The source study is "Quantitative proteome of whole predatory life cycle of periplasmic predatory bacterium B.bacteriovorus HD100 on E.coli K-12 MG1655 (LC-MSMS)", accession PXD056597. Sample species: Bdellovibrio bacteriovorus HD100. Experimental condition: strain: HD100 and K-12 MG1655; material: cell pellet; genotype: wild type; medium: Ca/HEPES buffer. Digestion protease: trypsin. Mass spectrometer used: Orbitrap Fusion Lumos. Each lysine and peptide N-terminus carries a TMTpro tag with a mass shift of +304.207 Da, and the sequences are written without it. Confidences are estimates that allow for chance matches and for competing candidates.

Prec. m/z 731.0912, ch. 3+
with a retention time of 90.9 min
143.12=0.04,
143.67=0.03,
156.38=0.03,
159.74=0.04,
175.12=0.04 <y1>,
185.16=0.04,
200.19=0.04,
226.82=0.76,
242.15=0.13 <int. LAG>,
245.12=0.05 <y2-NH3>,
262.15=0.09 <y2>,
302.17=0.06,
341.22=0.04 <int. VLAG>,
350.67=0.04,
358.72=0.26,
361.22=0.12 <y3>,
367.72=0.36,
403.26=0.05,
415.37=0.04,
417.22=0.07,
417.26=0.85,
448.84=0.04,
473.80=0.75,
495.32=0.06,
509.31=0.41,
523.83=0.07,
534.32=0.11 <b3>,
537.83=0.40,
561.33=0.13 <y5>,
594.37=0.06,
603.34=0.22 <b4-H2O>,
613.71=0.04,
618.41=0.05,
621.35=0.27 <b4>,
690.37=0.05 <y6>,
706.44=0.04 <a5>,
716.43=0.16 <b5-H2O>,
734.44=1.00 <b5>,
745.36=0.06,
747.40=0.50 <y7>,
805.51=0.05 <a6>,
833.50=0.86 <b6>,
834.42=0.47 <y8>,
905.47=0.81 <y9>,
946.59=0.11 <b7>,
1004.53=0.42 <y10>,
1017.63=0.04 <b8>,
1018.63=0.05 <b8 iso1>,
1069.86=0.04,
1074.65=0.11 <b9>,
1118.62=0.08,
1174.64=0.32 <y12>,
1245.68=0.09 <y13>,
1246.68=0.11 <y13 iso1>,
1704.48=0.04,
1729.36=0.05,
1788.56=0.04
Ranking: {"ASASLVLAGLVASGETVVSR": 0.99}
Modifications: only the fixed ones
Share of listed intensity explained: 57%
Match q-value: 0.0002
Protein: UDP-N-acetylglucosamine 1-carboxyvinyltransferase (murA, Q6MRK7)
Protein's organism: Bdellovibrio bacteriovorus
Neutral mass: 2190.252 Da
Residues whose order the peaks leave open: A1-A3, T16-V17